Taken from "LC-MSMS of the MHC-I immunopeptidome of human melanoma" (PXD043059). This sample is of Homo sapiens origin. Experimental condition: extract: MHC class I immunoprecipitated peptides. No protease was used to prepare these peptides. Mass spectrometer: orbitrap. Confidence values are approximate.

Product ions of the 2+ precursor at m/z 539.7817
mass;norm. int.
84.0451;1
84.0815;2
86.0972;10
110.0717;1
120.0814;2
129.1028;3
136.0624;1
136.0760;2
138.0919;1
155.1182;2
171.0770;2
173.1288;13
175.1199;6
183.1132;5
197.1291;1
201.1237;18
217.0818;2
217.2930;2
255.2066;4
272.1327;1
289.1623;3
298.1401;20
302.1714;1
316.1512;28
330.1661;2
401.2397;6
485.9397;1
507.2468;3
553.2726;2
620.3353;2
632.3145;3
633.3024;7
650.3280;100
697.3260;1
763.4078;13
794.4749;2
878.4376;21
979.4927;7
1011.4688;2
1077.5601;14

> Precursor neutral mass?
1077.549 Da, calculated as (m/z − 1.00728) × 2.

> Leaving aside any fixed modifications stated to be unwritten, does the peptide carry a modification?
No, none to report.

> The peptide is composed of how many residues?
9 residues in total.

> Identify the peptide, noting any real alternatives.
VTDIPTYNR [99%]

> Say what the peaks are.
86.0972 [imm(L/I)]; 136.0760 [imm(Y)]; 173.1288 [a2]; 175.1199 [y1]; 183.1132 [b2-H2O]; 201.1237 [b2]; 217.0818 [int TD]; 272.1327 [y2-NH3]; 289.1623 [y2]; 298.1401 [b3-H2O]; 316.1512 [b3]; 330.1661 [int TDI]; 553.2726 [y4]; 632.3145 [y5-H2O]; 633.3024 [y5-NH3]; 650.3280 [y5]; 763.4078 [y6]; 878.4376 [y7]; 979.4927 [y8]

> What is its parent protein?
Synaptotagmin-14 (SYT14, Q8NB59), residues 284 to 292.